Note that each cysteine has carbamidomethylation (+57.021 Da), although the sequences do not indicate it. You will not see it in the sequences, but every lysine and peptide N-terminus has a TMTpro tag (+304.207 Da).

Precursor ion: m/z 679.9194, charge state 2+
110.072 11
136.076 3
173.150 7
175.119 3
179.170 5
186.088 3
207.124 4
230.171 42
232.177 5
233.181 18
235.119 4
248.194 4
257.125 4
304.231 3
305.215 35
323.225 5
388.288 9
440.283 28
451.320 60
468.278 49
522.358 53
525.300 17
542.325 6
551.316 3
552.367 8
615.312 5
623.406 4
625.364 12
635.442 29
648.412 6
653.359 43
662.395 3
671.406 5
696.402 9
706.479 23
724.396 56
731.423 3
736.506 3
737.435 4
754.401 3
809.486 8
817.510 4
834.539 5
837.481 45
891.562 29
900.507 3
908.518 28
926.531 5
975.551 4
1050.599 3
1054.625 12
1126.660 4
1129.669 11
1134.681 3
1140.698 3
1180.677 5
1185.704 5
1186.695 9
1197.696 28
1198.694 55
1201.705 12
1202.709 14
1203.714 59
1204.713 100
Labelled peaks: 451.320 y1; 522.358 y2; 635.442 y3; 706.479 y4; 834.539 y5; 891.562 y6; 468.278 b1; 525.300 b2; 653.359 b3; 724.396 b4; 837.481 b5; 908.518 b6; 817.510 y5-NH3; 440.283 a1; 625.364 a3; 696.402 a4; 809.486 a5; 671.406 precursor-NH3 2+; 186.088 internal GQ; 257.125 internal GQA; 136.076 imm Y; 305.215 tag ion
Top hit: YGQALAK (prob. 0.99)
PTMs: only the fixed ones
Precursor error: +2.0 ppm
Cleavages seen: 6 of 6
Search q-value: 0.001
Protein: Transketolase (TKT, P29401)
Neutral mass: 1357.824 Da

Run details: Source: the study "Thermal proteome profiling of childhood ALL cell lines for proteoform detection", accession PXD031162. In terms of species, the sample is from Homo sapiens. Sample details: material: cells; health: childhood B cell precursor acute lymphoblastic leukemia; extract: soluble protein after heat treatment; fraction: 56. The sample was digested using trypsin. Mass spectrometer: Q Exactive HF. Fragmentation method: HCD.